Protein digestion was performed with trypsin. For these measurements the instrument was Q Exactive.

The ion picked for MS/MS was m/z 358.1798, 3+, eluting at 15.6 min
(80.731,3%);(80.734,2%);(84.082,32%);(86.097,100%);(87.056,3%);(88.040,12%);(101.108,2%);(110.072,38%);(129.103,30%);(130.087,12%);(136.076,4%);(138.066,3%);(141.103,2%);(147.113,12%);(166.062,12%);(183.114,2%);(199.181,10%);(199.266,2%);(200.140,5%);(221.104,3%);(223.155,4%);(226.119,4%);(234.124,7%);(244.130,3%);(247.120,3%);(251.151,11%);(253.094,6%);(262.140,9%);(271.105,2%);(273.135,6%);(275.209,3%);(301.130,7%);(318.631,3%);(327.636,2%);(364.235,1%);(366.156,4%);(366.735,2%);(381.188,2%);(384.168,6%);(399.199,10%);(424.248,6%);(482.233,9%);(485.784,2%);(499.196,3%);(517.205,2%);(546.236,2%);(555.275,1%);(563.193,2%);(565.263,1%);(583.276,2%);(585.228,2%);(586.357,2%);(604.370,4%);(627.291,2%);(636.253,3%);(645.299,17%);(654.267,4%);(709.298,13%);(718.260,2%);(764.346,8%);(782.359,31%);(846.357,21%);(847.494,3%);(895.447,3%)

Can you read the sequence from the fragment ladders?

At charge 3+, a precursor m/z of 358.1798 gives a neutral mass of 1071.518 Da.

Beginning at water plus a proton (19.018), read the y ions from the C-terminus:
y1 147.113: +128.095 = K
y2 262.140: +115.027 = D
y3 399.199: +137.059 = H
y4 546.236: +147.037 = M(+15.99)
y5 709.298: +163.062 = Y
y6 846.357: +137.059 = H
The gap from the last y ion to the whole peptide (MH+) is 226.17, which corresponds to maybe L/I + L/I

What the steps support is [226.17]HYM[Oxidation]HDK; they leave the rest open.

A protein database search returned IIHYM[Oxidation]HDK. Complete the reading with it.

226.17: II, 226.168 by calculation
Peptide mass: 1071.517 Da (calculated).

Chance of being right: 0.99
Peak identities:
* 84.082 = immonium K-NH3
* 86.097 = immonium L/I
* 88.040 = immonium D
* 101.108 = immonium K
* 110.072 = immonium H
* 129.103 = y1-H2O
* 130.087 = y1-NH3
* 136.076 = immonium Y
* 147.113 = y1
* 199.181 = a2
* 223.155 = int. IH-CO
* 244.130 = y2-H2O
* 251.151 = int. IH
* 253.094 = int. HD
* 262.140 = y2
* 273.135 = int. HY-CO
* 301.130 = int. HY
* 364.235 = b3
* 381.188 = y3-H2O
* 399.199 = y3
* 482.233 = y4-CH4SO
* 546.236 = y4
* 563.193 = int. YM[Oxidation]HD
* 585.228 = int. HYM[Oxidation]H
* 645.299 = y5-CH4SO
* 709.298 = y5
* 782.359 = y6-CH4SO
* 846.357 = y6
* 895.447 = y7-CH4SO